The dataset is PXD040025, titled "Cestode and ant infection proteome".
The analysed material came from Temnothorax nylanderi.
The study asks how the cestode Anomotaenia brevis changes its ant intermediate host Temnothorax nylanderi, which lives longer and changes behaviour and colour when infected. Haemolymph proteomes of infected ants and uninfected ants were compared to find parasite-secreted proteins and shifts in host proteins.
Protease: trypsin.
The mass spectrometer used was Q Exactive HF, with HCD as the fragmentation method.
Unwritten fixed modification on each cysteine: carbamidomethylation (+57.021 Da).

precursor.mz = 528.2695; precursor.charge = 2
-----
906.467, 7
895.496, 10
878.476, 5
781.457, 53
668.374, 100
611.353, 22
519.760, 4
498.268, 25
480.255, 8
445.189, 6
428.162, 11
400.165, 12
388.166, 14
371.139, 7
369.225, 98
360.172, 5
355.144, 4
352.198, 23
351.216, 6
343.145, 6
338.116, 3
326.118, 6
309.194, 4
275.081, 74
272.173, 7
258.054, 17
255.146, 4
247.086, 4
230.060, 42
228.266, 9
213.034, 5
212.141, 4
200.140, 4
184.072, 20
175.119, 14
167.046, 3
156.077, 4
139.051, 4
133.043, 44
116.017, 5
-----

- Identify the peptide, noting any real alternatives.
  CNLGLEPPR (0.99)

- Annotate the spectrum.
  a1+ 133.043, y1+ 175.119, a2+ 247.086, y2-NH3+ 255.146, b2-NH3+ 258.054, y2+ 272.173, b2+ 275.081, y3-H2O+ 351.216, y3-NH3+ 352.198, a3+ 360.172, y3+ 369.225, b3-NH3+ 371.139, b3+ 388.166, b4-NH3+ 428.162, b4+ 445.189, y4-H2O+ 480.255, y4+ 498.268, precursor-NH3++ 519.760, y5+ 611.353, y6+ 668.374, y7+ 781.457, y8-NH3+ 878.476, y8+ 895.496